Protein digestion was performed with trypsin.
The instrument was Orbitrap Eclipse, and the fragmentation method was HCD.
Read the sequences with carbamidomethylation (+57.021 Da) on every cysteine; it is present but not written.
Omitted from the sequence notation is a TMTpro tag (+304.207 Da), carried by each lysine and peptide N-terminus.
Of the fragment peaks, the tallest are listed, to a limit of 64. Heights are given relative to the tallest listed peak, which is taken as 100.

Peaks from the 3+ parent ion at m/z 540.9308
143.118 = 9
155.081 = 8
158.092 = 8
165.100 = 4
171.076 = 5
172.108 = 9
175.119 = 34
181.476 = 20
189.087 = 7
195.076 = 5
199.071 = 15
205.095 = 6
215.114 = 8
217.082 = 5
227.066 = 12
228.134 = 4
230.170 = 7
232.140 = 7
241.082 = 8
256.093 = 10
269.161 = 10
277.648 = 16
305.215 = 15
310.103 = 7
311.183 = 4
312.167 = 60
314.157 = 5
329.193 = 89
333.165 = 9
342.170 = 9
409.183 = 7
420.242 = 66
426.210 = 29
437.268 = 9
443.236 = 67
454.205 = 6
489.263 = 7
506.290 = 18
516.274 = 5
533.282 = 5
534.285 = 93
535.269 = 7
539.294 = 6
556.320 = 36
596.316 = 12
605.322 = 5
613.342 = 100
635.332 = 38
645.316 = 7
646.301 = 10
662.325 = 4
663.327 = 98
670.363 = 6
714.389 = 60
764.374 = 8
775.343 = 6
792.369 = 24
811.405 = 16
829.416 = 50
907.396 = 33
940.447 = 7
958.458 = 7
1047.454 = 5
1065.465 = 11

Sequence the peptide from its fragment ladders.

Neutral mass 1619.771 Da (precursor m/z 540.9308, 3+).

The y series is read from the C-terminus and starts from water plus a proton (19.018):
y1 175.119: +156.101 = R
y2 232.140: +57.021 = G
y3 329.193: +97.053 = P
y4 443.236: +114.043 = N
y5 556.320: +113.084 = L/I
y6 613.342: +57.022 = G
y7 714.389: +101.047 = T
y8 829.416: +115.027 = D
y9 958.458: +129.042 = E
Spacing between the final y ion and MH+: 662.32 = residues left unassigned

The b ions, taken from the N-terminus, build up from a proton (1.007):
b1 420.242: +419.235 = D with the terminal +304.21
b2 534.285: +114.043 = N
b3 663.327: +129.042 = E
b4 792.369: +129.042 = E
b5 907.396: +115.027 = D
b7 1065.465: +158.069 = possibly A + S, or G + T (order not shown)

Match: DNEEDTGLNPGR, calculated mass 1619.771 Da. The masses do not tell L from I, so that choice is not read from the ladders.

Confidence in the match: confident, 99%
Peak annotations: 155.081 (PG internal), 158.092 (y1-NH3), 165.100 (y3^2), 175.119 (y1), 189.087 (DT-CO internal), 199.071 (DT-H2O internal), 215.114 (y2-NH3), 217.082 (DT internal), 228.134 (LN internal), 232.140 (y2), 305.215 (tag ion), 311.183 (y3-H2O), 312.167 (y3-NH3), 329.193 (y3), 420.242 (b1), 426.210 (y4-NH3), 443.236 (y4), 506.290 (a2), 516.274 (b2-H2O), 534.285 (b2), 539.294 (y5-NH3), 556.320 (y5), 596.316 (y6-NH3), 613.342 (y6), 635.332 (a3), 645.316 (b3-H2O), 646.301 (b3-NH3), 663.327 (b3), 714.389 (y7), 764.374 (a4), 775.343 (b4-NH3), 792.369 (b4), 811.405 (y8-H2O), 829.416 (y8), 907.396 (b5), 940.447 (y9-H2O), 958.458 (y9), 1047.454 (b7-H2O), 1065.465 (b7)